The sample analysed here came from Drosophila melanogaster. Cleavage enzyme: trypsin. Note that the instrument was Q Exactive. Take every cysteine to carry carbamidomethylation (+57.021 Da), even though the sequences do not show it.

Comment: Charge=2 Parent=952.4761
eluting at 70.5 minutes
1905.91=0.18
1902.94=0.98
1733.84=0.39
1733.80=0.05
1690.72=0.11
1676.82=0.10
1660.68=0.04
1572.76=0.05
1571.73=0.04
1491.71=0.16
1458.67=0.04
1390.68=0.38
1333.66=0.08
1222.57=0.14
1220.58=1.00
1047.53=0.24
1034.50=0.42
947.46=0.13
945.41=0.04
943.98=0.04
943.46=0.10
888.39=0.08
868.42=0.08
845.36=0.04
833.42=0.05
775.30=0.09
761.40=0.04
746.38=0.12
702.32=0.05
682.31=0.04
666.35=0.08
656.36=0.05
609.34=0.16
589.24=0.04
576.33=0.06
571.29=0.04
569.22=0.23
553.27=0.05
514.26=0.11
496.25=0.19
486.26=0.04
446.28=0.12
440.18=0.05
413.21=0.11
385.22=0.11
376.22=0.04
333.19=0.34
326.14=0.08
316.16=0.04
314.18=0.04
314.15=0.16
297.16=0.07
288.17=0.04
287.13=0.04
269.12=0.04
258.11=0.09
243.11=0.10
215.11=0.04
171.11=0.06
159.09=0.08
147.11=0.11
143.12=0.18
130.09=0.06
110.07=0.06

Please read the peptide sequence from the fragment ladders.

The precursor, m/z 952.4761 with charge state 2+, has neutral mass 1902.938 Da.

Start at 19.018 (water plus a proton) and follow the y series from the C-terminus:
y1 147.11: +128.09 = K
y2 333.19: +186.08 = W
y3 446.28: +113.09 = L/I
y4 609.34: +163.06 = Y
y6 833.42: +224.08 = a gap (could be H + S, in either order)
y7 947.46: +114.04 = N
y8 1034.50: +87.04 = S
y9 1220.58: +186.08 = W
y10 1333.66: +113.08 = L/I
y11 1390.68: +57.02 = G
y 1676.82: +286.14 = a gap of unknown composition
y 1733.84: +57.02 = G
What remains between the final y ion and the whole peptide (MH+)? 170.10 = a gap (could be A + V, or G + L/I, in either order)

The b ions, taken from the N-terminus, build up from a proton (1.007):
b2 171.11: +170.10 = a gap (could be A + V, or G + L/I, in either order)
b 413.21: +242.10 = a gap (could be N + Q, in either order)
b 514.26: +101.05 = T
b 571.29: +57.03 = G
b 1458.67: +887.38 = a gap of unknown composition
Taking water and the last b ion from MH+ leaves 427.26 = a gap of unknown composition

b 413.21 plus y 1676.82 differs from the neutral mass plus two protons by 185.08 = a gap (could be A + N, or G + Q, in either order)

From these steps alone: (170.10 Da)G(185.08 Da)TGLWSN(224.08 Da)YLWK. Any L could be I.

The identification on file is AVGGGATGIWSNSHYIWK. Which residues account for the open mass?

170.10 = AV (calculated 170.106)
185.08 = GGA (calculated 185.080)
224.08 = SH (calculated 224.091)
Its calculated mass is 1902.938 Da, and the precursor gives 1902.938.

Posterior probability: 99%
Assigned peaks:
mz,ion
147.11,y1
333.19,y2
446.28,y3
609.34,y4
833.42,y6
947.46,y7
1034.50,y8
1220.58,y9
1333.66,y10
1390.68,y11
746.38,y12++
1676.82,y15
1733.84,y16
171.11,b2
413.21,b6
514.26,b7
571.29,b8
1458.67,b15
1571.73,b16
130.09,y1-NH3
316.16,y2-NH3
496.25,b7-H2O
553.27,b8-H2O
666.35,b9-H2O
143.12,a2
385.22,a6
486.26,a7
943.46,precursor-H2O++
943.98,precursor-NH3++
243.11,int(GGGA)
287.13,int(GGAT)
110.07,H immonium
159.09,W immonium